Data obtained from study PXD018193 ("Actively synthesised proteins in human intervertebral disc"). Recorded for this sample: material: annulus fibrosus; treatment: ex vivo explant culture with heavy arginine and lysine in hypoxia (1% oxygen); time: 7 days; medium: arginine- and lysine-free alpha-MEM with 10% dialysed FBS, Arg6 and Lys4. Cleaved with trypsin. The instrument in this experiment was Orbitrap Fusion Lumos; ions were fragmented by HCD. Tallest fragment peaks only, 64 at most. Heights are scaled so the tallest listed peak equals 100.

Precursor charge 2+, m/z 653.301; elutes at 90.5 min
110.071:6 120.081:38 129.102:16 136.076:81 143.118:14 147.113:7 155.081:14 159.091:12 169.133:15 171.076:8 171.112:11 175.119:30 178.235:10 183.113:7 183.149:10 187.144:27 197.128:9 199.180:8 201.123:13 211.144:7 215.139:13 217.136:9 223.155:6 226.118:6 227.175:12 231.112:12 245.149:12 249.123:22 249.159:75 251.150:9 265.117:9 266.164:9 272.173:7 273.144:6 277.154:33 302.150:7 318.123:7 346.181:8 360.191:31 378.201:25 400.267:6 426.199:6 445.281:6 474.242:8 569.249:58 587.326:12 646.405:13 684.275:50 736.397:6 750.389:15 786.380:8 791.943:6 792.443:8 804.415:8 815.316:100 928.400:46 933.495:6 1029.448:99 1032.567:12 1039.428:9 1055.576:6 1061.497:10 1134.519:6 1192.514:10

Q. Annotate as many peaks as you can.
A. 175.12 -> y_1 +R, 569.25 -> y_4 +SFC(+57.02), 684.28 -> y_5 +N(+0.98), 815.32 -> y_6 +M, 928.40 -> y_7 +I, 1029.45 -> y_8 +T, 1192.51 -> y_9 +Y, 277.15 -> b_2 +LY, 378.20 -> b_3 +T, 318.12 -> y_2-17, 360.19 -> b_3-18, 249.16 -> a_2, 187.14 -> TI-28 internal, 197.13 -> TI-18 internal, 215.14 -> TI internal, 265.12 -> YT internal, 346.18 -> TIM internal, 120.08 -> imm(F), 136.08 -> imm(Y)

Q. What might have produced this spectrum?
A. LYTIMN(+0.98)SFC(+57.02)R
P(correct): 0.99

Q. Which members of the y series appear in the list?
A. y1, y4, y5, y6, y7, y8 and y9.

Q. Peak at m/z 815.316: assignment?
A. You are looking at y_6 at m/z 815.316, which corresponds to the last 6 residues (MNSFCR), charge 1+.